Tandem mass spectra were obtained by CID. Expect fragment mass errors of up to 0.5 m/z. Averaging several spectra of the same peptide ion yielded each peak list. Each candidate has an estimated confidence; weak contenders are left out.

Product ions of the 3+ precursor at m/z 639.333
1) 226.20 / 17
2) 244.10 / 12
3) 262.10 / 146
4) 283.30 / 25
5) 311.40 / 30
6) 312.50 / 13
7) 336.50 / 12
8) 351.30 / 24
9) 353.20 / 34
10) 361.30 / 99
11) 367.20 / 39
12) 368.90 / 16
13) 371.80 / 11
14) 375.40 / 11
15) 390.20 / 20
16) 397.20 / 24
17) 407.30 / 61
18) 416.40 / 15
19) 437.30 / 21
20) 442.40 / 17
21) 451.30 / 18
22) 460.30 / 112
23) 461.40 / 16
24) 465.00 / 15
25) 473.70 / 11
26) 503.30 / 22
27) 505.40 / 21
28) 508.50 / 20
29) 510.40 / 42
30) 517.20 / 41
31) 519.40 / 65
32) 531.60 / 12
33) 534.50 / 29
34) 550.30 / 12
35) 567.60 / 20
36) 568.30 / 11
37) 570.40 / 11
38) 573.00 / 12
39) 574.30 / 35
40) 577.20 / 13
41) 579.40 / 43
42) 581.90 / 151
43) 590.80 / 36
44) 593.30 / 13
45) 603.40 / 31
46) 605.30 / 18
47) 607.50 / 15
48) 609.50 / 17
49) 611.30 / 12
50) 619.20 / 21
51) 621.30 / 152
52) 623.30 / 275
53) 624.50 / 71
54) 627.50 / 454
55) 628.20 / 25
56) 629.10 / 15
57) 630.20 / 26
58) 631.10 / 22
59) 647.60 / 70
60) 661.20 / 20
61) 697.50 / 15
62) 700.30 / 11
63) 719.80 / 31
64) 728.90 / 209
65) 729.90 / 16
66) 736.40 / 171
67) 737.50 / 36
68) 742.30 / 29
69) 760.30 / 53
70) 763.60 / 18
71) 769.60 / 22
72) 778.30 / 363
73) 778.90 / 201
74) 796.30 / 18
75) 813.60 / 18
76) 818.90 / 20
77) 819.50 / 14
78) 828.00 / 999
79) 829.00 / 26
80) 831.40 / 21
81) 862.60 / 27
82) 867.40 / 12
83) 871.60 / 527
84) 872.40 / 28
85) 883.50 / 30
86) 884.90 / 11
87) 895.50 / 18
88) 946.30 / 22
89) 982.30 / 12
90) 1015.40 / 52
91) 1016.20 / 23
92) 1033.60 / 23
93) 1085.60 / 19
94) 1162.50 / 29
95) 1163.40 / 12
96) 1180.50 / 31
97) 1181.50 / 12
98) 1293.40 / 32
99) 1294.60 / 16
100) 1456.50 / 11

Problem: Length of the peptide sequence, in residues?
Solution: It has 17 residues.

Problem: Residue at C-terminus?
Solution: Residue: arginine (R).

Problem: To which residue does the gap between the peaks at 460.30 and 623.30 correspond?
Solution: The interval measures 163.00 and matches tyrosine (Y), residue mass 163.06.

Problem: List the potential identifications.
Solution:
1. M[Oxidation]ELLASVADSFIYVVSR (0.99)

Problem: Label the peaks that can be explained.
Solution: 262.10 (y2) | 361.30 (y3) | 407.30 (b8-18^2) | 460.30 (y4) | 461.40 (y4 isotope) | 503.30 (b4) | 517.20 (b10^2) | 574.30 (b5) | 581.90 (b11-18^2) | 590.80 (b11^2) | 623.30 (y5) | 719.80 (b13-18^2) | 728.90 (b13^2) | 736.40 (y6) | 737.50 (y6 isotope) | 742.30 (b7-18) | 760.30 (b7) | 778.30 (b14^2) | 818.90 (b15-18^2) | 828.00 (b15^2) | 831.40 (b8) | 871.60 (b16^2) | 883.50 (y7) | 946.30 (b9) | 1015.40 (b10-18) | 1033.60 (b10) | 1162.50 (b11-18) | 1163.40 (b11-18 isotope) | 1180.50 (b11) | 1181.50 (b11 isotope)

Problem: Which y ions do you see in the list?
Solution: y2, y3, y4, y5, y6 and y7.

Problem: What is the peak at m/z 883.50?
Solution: Ion: y7. m/z: 883.50. Corresponds to the last 7 residues (FIYVVSR), charge 1+.

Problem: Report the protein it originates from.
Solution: Tryptophan synthase (trp2, O13831), residues 164 to 180.